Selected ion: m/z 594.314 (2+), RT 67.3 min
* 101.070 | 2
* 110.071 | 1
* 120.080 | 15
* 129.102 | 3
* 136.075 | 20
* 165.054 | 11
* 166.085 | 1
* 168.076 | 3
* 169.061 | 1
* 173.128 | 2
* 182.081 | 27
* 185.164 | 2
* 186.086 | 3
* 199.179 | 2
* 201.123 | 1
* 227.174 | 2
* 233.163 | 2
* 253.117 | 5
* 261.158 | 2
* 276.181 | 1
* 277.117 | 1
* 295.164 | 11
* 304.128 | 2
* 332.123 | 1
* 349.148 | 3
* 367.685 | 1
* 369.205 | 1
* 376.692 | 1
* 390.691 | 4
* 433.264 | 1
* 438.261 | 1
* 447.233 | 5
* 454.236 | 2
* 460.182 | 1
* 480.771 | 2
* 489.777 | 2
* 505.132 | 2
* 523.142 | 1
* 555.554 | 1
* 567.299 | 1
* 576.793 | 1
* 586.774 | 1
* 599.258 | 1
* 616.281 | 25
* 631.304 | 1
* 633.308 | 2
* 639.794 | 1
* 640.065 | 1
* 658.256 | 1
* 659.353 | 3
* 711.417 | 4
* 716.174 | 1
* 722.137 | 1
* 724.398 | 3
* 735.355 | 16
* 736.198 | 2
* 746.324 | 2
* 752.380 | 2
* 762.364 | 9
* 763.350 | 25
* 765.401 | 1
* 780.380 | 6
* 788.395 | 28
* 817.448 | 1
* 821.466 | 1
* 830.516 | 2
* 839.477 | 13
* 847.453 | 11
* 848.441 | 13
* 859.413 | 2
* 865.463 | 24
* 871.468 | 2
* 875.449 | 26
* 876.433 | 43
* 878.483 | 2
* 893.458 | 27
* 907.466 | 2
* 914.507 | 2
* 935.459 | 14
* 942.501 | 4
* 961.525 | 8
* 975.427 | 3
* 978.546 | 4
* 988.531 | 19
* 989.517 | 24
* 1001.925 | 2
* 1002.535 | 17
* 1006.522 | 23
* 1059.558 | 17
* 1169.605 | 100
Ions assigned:
- 876.433: b7-NH3
- 893.458: b7
- 182.081: y1
- 875.449: b7-H2O
- 763.350: b6-NH3
- 616.281: b5-NH3
- 989.517: b8-NH3
- 865.463: a7
- 136.075: immonium Y
- 988.531: b8-H2O
- 1002.535: y7
- 1059.558: y8
- 120.080: immonium F
- 839.477: y6
- 295.164: y2
- 762.364: b6-H2O
- 780.380: b6
- 447.233: b7++
- 711.417: y5
- 390.691: b6++
- 349.148: b3
- 168.076: b2-H2O
- 186.086: b2
- 633.308: b5
- 199.179: int(LL-CO)
- 261.158: int(FL)
- 101.070: a1
- 233.163: int(FL-CO)
- 227.174: int(LL)
- 752.380: a6
- 332.123: b3-NH3
- 169.061: b2-NH3
- 460.182: b4-NH3
Top hit: QGYQRFLLY
P(correct): 0.99
Close rivals: n/a
Chemical formula: C57H82N14O14 | Theoretical neutral mass: 1186.6135 Da | Intensity explained: 55% | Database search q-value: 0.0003 | Protein match: Apolipoprotein M (APOM, O95445) | Precursor neutral mass: 1186.613 Da | Residues whose order the peaks leave open: none

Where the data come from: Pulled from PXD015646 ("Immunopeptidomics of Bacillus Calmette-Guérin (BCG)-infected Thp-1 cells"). Conditions of this sample: organism: Homo sapiens infected with Mycobacterium bovis BCG; strain: THP-1; material: macrophage-like cells (PMA-differentiated); treatment: infection with BCG-GFP; extract: HLA class I-bound peptides (W6/32 immunoprecipitation); fraction: pooled odd HPLC fractions. Proteolytic digestion was not part of the sample preparation. MS/MS acquired on Orbitrap Fusion Lumos.